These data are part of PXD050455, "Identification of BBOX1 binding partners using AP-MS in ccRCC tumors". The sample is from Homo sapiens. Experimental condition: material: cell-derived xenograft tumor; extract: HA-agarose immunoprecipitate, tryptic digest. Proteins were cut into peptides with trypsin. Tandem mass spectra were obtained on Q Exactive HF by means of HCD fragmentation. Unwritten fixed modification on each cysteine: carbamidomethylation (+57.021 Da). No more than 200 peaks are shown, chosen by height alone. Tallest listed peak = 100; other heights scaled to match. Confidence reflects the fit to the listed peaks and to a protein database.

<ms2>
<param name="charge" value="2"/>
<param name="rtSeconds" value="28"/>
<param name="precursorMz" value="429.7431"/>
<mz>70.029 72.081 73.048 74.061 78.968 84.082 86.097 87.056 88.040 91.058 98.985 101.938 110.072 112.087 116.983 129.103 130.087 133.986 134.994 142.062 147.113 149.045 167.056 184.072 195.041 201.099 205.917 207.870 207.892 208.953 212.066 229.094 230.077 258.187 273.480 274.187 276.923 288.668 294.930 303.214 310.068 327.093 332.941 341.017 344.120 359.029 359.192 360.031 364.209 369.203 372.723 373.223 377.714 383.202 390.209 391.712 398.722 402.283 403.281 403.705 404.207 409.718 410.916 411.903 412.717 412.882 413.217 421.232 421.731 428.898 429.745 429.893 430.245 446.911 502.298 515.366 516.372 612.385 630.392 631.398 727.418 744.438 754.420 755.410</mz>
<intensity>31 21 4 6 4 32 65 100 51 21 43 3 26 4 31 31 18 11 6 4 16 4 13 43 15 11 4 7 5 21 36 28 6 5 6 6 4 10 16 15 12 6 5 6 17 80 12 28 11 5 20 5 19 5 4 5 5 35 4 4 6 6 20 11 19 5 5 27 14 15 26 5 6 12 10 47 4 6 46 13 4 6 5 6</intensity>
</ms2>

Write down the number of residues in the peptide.
Residue count: 7.

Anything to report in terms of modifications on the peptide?
None.

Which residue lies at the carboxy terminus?
Lysine, symbol K.

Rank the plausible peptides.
{"NNDLVRK": 0.99}

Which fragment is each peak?
- 72.081: V immonium
- 84.082: K-NH3 immonium
- 86.097: L/I immonium
- 87.056: a1
- 88.040: D immonium
- 112.087: R-NH3 immonium
- 129.103: y1-H2O
- 130.087: y1-NH3
- 147.113: y1
- 201.099: a2
- 212.066: b2-NH3
- 229.094: b2
- 230.077: internal-ND
- 258.187: y4²⁺
- 303.214: y2
- 327.093: b3-NH3
- 344.120: b3
- 364.209: y6-NH3²⁺
- 372.723: y6²⁺
- 373.223: y6²⁺ M+1
- 402.283: y3
- 421.232: prec-NH3²⁺
- 421.731: prec-NH3²⁺ M+1
- 429.745: prec²⁺
- 430.245: prec²⁺ M+1
- 515.366: y4
- 516.372: y4 M+1
- 612.385: y5-H2O
- 630.392: y5
- 631.398: y5 M+1
- 727.418: y6-NH3
- 744.438: y6

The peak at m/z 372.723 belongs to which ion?
The peak at m/z 372.723 is assigned to y6²⁺, which represents the last 6 residues (NDLVRK), charge 2+.

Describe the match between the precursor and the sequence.
m/z calculated: 429.7432. Resulting error: -0.3 ppm.

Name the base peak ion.
The peak at m/z 87.056 is the ion a1, which here means the first residue (N), charge 1+, minus CO.

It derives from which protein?
Tropomodulin-1 (TMOD1, P28289), residues 335 to 341; number of other genes with the same peptide: 2.